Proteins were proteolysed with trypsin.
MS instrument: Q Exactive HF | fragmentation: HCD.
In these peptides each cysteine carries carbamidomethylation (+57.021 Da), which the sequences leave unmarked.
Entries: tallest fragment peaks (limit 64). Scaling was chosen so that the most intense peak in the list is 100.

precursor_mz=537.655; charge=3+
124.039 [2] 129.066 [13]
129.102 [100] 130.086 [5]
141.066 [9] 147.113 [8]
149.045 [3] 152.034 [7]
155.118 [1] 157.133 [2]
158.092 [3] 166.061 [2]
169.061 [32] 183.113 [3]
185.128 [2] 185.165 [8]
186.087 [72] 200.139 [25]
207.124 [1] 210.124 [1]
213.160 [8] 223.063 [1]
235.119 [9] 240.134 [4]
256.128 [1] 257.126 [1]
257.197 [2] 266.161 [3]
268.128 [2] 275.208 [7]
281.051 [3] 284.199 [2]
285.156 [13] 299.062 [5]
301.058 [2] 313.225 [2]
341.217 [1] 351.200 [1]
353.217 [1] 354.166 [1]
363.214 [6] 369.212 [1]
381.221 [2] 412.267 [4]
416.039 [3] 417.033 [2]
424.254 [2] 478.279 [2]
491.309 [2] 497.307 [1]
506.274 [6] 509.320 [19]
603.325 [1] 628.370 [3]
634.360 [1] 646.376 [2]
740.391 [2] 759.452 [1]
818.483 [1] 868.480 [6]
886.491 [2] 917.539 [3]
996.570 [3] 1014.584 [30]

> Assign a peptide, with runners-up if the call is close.
GQVLAKPGTIHPHKK (prob. 0.99)

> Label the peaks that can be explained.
{"147.11": "y1", "275.21": "y2", "412.27": "y3", "509.32": "y4", "646.38": "y5", "917.54": "y8", "1014.58": "y9", "186.09": "b2", "285.16": "b3", "129.10": "y1-H2O", "130.09": "y1-NH3", "257.20": "y2-H2O", "491.31": "y4-H2O", "996.57": "y9-H2O", "169.06": "b2-NH3", "268.13": "b3-NH3", "158.09": "a2", "157.13": "internal-LA-CO", "185.13": "internal-LA", "185.17": "internal-VL-CO", "200.14": "internal-AK", "207.12": "internal-HP-CO", "213.16": "internal-VL", "235.12": "internal-HP", "256.13": "internal-PGT", "266.16": "internal-HK", "284.20": "internal-VLA", "313.23": "internal-LAK", "341.22": "internal-QVL", "363.21": "internal-PHK", "369.21": "internal-PGTI", "506.27": "internal-PGTIH", "603.33": "internal-PGTIHP"}

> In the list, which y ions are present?
y1, y2, y3, y4, y5, y8 and y9.

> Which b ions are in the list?
b2 and b3.

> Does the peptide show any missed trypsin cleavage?
Yes; the enzyme missed 1, after K14.